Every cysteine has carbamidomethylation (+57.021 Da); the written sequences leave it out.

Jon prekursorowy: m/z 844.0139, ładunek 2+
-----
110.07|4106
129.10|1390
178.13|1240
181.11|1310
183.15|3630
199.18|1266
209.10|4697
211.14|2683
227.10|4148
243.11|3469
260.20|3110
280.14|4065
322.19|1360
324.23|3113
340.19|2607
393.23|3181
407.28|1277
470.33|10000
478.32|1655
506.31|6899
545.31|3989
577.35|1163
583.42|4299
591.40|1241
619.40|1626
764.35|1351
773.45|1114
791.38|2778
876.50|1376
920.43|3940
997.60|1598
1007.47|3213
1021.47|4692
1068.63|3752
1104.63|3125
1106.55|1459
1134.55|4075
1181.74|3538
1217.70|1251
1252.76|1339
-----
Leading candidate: LLAHAIAGELDLPILK, probability 99%
PTMs: none; Error: +3.1 ppm; Bond coverage: 8 of 15; Protein match: Nuclear valosin-containing protein-like (NVL, O15381); Protein positions: 313-328; Precursor neutral mass: 1686.013 Da
Labelled peaks: y2 260.20 | y4 470.33 | y5 583.42 | y9 997.60 | y10 1068.63 | y11 1181.74 | y12 1252.76 | b5 506.31 | b6 619.40 | b9 876.50 | b11 1104.63 | b12 1217.70 | y1-H2O 129.10 | a2 199.18 | a5 478.32 | a6 591.40 | int(AH-CO) 181.11 | int(LP-CO) 183.15 | int(AH) 209.10 | int(LP) 211.14 | int(AHA) 280.14 | int(LAH) 322.19 | int(LPI) 324.23 | int(LAHA) 393.23 | Imm-H 110.07

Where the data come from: Species: Homo sapiens. Fragment ions were generated by HCD.